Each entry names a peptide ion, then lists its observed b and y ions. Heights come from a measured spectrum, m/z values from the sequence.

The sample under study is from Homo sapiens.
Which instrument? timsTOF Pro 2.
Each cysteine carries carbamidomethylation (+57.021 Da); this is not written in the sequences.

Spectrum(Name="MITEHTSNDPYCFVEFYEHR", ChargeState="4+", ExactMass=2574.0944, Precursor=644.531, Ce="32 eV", mzs=[563.745, 725.316, 643.785, 751.352, 713.329, 604.284, 979.463, 1050.947, 312.178, 880.395, 1286.562], intensities=[100, 69, 58, 45, 45, 43, 39, 32, 31, 22, 20], assignment=["b10 2+", "y10 2+", "y9 2+", "y5", "b6", "y4", "y7", "y16 2+", "y2", "y6", "y9"])

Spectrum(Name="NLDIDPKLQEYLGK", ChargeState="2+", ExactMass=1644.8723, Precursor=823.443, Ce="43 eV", mzs=[480.282, 1418.753, 317.218, 1190.642, 571.272, 1442.753, 1037.563, 456.245, 1329.668, 737.383, 1075.615, 1303.726, 609.324, 1166.605, 850.467, 343.161, 978.562, 909.504, 1499.774], intensities=[100, 99, 93, 92, 79, 79, 76, 72, 71, 68, 63, 63, 52, 52, 51, 48, 47, 24, 11], assignment=["y4", "y12", "y3", "y10", "b5", "b12", "b9", "b4", "b11", "y6", "y9", "y11", "y5", "b10", "y7", "b3", "y8", "b8", "b13"])

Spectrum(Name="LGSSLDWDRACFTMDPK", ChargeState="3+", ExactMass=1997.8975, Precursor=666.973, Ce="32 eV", mzs=[713.816, 943.414, 244.166, 871.387, 620.776, 738.349, 827.871, 771.329, 458.261, 914.903, 345.177, 878.377, 573.288, 1261.563, 755.343, 449.694, 1125.518, 1408.631, 969.417], intensities=[100, 98, 76, 70, 56, 55, 55, 50, 40, 39, 36, 36, 36, 35, 32, 31, 29, 28, 11], assignment=["y11 2+", "y16 2+", "y2", "y14 2+", "y10 2+", "y6", "y13 2+", "y12 2+", "b5", "y15 2+", "b4", "b15 2+", "b6", "b11", "b13 2+", "y7 2+", "y9", "b12", "y8"])

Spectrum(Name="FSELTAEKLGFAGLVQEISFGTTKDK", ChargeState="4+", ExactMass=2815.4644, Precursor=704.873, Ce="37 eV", mzs=[676.856, 846.454, 676.348, 477.234, 732.890, 956.015, 797.428, 563.293, 442.230, 1019.541, 592.330, 782.424, 796.420, 1084.583, 1084.567, 1120.102, 1253.637, 612.319, 883.452, 1125.579, 364.150, 1522.811, 1352.706, 649.352], intensities=[100, 89, 86, 83, 82, 82, 75, 69, 63, 62, 61, 55, 53, 47, 46, 45, 45, 43, 41, 37, 34, 26, 19, 10], assignment=["y12 2+", "b16 2+", "b13 2+", "b4", "b14 2+", "y18 2+", "y15 2+", "y10 2+", "y8 2+", "b9", "y5", "b15 2+", "y7", "y20 2+", "b20 2+", "y21 2+", "y11", "b11 2+", "y8", "y10", "b3", "y14", "y12", "y6"])

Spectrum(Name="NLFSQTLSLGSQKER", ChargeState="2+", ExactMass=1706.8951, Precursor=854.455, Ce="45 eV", mzs=[228.134, 1017.569, 375.203, 304.162, 1533.791, 904.485, 590.293, 560.315, 1480.775, 432.257, 647.347, 704.369, 817.453, 1118.616, 1333.707, 462.235, 1246.675, 691.341], intensities=[100, 82, 52, 46, 43, 40, 35, 33, 33, 31, 30, 30, 30, 29, 29, 21, 19, 16], assignment=["b2", "y9", "b3", "y2", "b14", "y8", "b5", "y4", "y13", "y3", "y5", "y6", "y7", "y10", "y12", "b4", "y11", "b6"])

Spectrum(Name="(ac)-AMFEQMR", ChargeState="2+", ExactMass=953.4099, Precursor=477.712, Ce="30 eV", mzs=[710.329, 563.261, 434.218, 841.370, 306.159, 392.164], intensities=[100, 44, 31, 31, 26, 14], assignment=["y5", "y4", "y3", "y6", "y2", "b3"])

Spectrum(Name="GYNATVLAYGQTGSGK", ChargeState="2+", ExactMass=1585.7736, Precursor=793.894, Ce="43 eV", mzs=[981.500, 221.092, 868.416, 449.235, 335.135, 1080.568, 348.188, 507.220, 634.315, 1181.616, 606.288, 790.409, 797.379, 1252.653, 406.172, 577.294], intensities=[100, 66, 56, 39, 37, 32, 29, 29, 26, 25, 21, 20, 19, 17, 17, 14], assignment=["y10", "b2", "y9", "y5", "b3", "y11", "y4", "b5", "y7", "y12", "b6", "b8", "y8", "y13", "b4", "y6"])

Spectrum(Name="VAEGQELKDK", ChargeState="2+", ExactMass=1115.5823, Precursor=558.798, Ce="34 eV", mzs=[300.155, 946.484, 262.140, 390.235, 817.441, 503.319, 760.420, 970.484, 1017.521, 632.361, 614.278, 855.457], intensities=[100, 96, 78, 73, 55, 53, 52, 48, 45, 40, 39, 25], assignment=["b3", "y8", "y2", "y3", "y7", "y4", "y6", "b9", "y9", "y5", "b6", "b8"])